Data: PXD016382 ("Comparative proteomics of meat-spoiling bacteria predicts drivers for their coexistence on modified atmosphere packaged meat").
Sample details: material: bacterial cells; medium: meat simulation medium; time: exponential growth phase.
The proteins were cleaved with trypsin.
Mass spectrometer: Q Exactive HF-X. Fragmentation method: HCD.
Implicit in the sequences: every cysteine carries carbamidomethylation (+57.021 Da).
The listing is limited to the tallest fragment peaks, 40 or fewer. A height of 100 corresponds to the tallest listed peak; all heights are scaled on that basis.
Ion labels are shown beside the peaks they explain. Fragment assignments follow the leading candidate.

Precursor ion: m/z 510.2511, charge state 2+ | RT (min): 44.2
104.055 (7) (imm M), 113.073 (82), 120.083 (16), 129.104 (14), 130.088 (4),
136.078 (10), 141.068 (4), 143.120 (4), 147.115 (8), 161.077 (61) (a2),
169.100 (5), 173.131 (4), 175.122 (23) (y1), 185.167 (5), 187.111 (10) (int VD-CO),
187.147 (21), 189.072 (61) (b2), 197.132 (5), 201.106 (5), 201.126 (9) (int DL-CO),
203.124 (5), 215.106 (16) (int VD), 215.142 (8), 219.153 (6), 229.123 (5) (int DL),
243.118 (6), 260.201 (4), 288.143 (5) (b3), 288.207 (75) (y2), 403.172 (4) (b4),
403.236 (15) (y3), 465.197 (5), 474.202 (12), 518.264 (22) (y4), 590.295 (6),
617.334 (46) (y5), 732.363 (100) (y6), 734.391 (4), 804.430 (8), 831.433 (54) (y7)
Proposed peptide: GMVDVDDLR - near certain, 99%
Mods: none; Chemical formula: C41H70N12O16S; Calculated monoisotopic mass: 1018.4753 Da; Precursor mass error: +12.1 ppm; Matched intensity: 67%; Backbone bonds with an ion: 7 of 8; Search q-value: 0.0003; Protein: Probable glycine dehydrogenase (decarboxylating) subunit 2 (gcvPB, A0A2X0QD22); Observed mass: 1018.488 Da